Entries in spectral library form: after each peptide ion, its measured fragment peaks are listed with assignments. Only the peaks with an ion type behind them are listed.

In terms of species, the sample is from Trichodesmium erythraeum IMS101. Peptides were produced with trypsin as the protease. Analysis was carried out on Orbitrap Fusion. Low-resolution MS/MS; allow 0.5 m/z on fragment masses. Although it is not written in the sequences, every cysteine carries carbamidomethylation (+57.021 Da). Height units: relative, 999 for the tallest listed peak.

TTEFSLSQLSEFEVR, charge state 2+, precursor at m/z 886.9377
175.11 208 y1 or a2
185.11 319 b2-H2O
203.11 238 b2
274.14 260 y2
314.12 322 b3-H2O
548.24 133 b5-H2O
550.24 318 y4
679.32 164 y5 or b6
766.33 566 y6 or b7
879.43 412 y7
989.44 191 b9-H2O or y8-H2O
1007.45 327 y8
1008.53 225 y8 M+1
1094.52 999 y9
1095.50 810 y9 M+1
1207.54 303 y10
1208.56 207 y10 M+1
1294.63 446 y11
1441.67 168 y12
Reliability: confident, 99%